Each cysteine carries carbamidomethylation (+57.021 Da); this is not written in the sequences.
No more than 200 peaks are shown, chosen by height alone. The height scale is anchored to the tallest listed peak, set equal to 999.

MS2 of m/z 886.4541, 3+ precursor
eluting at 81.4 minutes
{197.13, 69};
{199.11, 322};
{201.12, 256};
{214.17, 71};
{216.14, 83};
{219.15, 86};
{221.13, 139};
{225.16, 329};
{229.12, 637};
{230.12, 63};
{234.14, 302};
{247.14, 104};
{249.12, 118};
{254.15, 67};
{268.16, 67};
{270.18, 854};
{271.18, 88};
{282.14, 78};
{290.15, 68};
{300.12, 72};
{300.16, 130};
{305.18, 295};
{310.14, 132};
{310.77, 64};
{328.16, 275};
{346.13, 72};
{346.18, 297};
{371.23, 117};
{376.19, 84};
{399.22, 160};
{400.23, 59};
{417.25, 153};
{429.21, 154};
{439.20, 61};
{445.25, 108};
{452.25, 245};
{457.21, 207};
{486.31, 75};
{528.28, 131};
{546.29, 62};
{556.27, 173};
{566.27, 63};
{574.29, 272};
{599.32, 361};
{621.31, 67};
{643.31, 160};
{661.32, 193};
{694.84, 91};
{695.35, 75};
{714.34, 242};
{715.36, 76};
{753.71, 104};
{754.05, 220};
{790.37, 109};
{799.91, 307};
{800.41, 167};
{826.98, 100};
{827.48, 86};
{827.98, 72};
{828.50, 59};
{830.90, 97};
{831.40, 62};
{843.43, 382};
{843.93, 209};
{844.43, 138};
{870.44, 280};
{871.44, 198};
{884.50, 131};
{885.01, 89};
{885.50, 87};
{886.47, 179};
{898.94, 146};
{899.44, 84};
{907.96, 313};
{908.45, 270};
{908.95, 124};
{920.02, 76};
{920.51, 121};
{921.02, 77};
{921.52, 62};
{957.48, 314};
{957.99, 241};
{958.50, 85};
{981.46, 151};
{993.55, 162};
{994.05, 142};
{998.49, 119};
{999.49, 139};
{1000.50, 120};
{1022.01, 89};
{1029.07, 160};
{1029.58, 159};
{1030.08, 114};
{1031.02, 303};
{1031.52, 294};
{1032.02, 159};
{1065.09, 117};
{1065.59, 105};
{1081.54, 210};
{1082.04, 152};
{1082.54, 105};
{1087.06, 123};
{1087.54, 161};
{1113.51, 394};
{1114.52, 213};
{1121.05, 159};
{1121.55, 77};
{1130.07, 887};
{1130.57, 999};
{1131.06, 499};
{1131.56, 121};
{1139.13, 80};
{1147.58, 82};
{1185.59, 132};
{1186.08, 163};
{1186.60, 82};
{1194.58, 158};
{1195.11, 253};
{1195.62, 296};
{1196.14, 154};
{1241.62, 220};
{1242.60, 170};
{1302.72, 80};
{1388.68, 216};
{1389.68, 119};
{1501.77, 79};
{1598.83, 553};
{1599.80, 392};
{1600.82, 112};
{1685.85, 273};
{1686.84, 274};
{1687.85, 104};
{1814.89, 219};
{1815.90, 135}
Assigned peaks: 234.14 = y(2) | 305.18 = y(3) | 452.25 = y(4) | 599.32 = y(5) | 714.34 = y(6) | 870.44 = y(8) | 998.49 = y(9) | 1113.51 = y(10) | 1241.62 = y(11) | 621.31 = y(11)++ | 1388.68 = y(12) | 694.84 = y(12)++ | 1501.77 = y(13) | 1598.83 = y(14) | 799.91 = y(14)++ | 1685.85 = y(15) | 843.43 = y(15)++ | 1814.89 = y(16) | 907.96 = y(16)++ | 957.48 = y(17)++ | 1031.02 = y(18)++ | 1081.54 = y(19)++ | 1130.07 = y(20)++ | 1194.58 = y(21)++ | 270.18 = b(3) | 399.22 = b(4) | 216.14 = y(2)-H2O | 981.46 = y(9)-NH3 | 898.94 = y(16)-H2O++ | 1022.01 = y(18)-H2O++ | 1121.05 = y(20)-H2O++ | 1185.59 = y(21)-H2O++ | 371.23 = a(4) | 199.11 = int(PT) | 201.12 = int(VE-CO) | 219.15 = int(FV-CO) | 221.13 = int(TF-CO) | 229.12 = int(VE) | 247.14 = int(FV) | 249.12 = int(TF) | 346.18 = int(PTF) | 376.19 = int(FVE) | 445.25 = int(PTFV) | 486.31 = int(PLFK) | 574.29 = int(PTFVE) | 661.32 = int(PTFVES) | 230.12 = int(VE) 13C | 271.18 = b(3) 13C | 400.23 = b(4) 13C | 800.41 = y(14)++ 13C | 843.93 = y(15)++ 13C | 844.43 = y(15)++ 13C2 | 871.44 = y(8) 13C | 899.44 = y(16)-H2O++ 13C | 957.99 = y(17)++ 13C | 1031.52 = y(18)++ 13C | 1032.02 = y(18)++ 13C2 | 1082.04 = y(19)++ 13C | 1082.54 = y(19)++ 13C2 | 1114.52 = y(10) 13C | 1121.55 = y(20)-H2O++ 13C | 1130.57 = y(20)++ 13C | 1131.06 = y(20)++ 13C2 | 1131.56 = y(20)++ 13C3 | 1389.68 = y(12) 13C | 1686.84 = y(15) 13C | 1687.85 = y(15) 13C2 | 1815.90 = y(16) 13C
Proposed peptide: GIVEPTFVESPLFKDQGVDFFASK (99%)
Mods: none; Monoisotopic mass: 2656.3425 Da; Mass error: -0.8 ppm; Bonds covered: 19 of 23; From protein: Malate dehydrogenase (ASPBRDRAFT_29325, A0A1L9ULA4); Residues the ladder does not order: G1-V3, G17-V18, S23-K24

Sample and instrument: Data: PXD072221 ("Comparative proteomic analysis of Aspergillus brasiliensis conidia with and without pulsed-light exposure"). Taxonomy: Aspergillus brasiliensis CBS 101740. The sample: strain: CBS 101740; material: conidia; treatment: pulsed light; dose: 1.24 J/cm2. The digest was prepared with trypsin. The peptides were measured on Q Exactive HF.